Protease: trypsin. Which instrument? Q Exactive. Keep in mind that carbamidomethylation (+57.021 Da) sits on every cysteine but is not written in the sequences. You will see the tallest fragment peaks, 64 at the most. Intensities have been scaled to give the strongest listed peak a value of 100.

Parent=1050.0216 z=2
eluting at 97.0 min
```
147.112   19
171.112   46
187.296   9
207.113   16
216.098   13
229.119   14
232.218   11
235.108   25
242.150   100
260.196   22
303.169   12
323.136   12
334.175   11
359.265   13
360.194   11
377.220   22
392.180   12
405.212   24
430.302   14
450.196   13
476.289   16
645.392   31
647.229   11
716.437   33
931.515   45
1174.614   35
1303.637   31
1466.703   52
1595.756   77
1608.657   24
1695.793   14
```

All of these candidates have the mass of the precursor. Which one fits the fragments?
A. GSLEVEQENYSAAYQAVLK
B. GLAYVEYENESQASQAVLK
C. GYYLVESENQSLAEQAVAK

B
Number of matched b and y ions: 4 for A, 14 for B and 1 for C.

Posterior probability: 99%
Labelled peaks: 147.11 (y(1)), 171.11 (b(2)), 207.11 (internal AY-CO), 216.10 (internal SQ), 229.12 (internal VE), 235.11 (internal AY), 242.15 (b(3)), 260.20 (y(2)), 334.18 (internal AYV), 359.27 (y(3)), 377.22 (a(4)), 392.18 (internal YVE), 405.21 (b(4)), 430.30 (y(4)), 645.39 (y(6)), 716.44 (y(7)), 931.52 (y(9)), 1174.61 (y(11)), 1303.64 (y(12)), 1466.70 (y(13)), 1595.76 (y(14))